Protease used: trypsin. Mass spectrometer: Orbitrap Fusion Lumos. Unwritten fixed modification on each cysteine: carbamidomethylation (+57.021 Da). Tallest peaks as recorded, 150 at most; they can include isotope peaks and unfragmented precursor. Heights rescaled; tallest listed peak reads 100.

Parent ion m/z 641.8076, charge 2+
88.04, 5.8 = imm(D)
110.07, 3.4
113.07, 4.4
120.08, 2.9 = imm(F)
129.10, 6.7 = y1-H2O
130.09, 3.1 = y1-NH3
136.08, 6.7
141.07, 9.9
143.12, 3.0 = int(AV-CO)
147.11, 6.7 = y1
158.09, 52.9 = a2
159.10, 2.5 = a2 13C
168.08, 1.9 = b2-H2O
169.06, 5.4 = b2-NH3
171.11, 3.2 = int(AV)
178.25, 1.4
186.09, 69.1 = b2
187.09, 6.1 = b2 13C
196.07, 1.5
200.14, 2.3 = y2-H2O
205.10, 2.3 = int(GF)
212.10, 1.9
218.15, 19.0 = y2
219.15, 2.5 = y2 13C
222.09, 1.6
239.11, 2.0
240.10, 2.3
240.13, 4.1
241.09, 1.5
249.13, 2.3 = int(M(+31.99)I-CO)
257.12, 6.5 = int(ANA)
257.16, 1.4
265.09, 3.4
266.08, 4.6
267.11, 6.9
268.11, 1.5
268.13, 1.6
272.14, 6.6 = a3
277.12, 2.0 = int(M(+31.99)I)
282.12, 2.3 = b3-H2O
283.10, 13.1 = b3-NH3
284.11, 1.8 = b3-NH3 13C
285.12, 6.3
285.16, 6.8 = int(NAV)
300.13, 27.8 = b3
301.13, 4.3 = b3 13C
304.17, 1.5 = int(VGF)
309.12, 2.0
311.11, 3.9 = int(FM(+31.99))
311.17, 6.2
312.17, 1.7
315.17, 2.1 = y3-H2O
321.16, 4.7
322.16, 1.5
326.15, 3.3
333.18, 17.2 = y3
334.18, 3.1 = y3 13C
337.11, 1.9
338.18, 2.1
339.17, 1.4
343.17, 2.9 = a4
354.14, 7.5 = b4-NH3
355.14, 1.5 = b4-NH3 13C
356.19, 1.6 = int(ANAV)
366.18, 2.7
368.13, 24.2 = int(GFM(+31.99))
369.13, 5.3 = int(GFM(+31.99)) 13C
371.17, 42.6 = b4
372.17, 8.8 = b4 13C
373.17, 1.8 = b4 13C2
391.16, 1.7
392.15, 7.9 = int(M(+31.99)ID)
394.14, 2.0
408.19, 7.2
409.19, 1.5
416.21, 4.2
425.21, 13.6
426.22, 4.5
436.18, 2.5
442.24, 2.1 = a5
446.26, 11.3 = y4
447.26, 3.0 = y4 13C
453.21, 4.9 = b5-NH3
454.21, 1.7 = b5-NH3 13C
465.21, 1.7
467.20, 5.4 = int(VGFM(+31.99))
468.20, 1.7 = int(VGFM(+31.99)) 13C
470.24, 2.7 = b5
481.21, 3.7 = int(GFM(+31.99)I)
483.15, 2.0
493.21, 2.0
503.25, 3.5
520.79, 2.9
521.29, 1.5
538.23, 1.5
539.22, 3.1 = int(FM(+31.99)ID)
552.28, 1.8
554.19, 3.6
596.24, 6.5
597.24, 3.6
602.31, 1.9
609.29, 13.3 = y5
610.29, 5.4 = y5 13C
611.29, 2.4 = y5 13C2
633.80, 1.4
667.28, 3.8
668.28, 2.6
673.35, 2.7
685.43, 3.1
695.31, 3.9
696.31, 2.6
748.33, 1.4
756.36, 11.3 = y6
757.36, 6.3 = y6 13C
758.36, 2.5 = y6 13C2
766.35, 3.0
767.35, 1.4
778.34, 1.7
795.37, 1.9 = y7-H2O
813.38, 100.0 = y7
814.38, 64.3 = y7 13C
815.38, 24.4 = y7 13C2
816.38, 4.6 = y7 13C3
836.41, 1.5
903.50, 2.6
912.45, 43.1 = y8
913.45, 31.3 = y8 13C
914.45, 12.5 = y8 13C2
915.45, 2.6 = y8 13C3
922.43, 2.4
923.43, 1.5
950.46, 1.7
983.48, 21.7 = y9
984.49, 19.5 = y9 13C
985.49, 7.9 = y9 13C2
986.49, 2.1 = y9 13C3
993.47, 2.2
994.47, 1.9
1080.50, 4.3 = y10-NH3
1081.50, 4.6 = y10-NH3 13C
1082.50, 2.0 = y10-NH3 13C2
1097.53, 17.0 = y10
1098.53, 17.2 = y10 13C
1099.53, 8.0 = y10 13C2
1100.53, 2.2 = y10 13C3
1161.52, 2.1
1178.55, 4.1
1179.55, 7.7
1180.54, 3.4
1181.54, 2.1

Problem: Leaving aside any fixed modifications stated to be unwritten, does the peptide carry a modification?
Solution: Yes, this peptide has dioxidation on M8.

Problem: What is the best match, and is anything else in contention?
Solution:
#1 NANAVGFM(+31.99)IDAK, probability 90%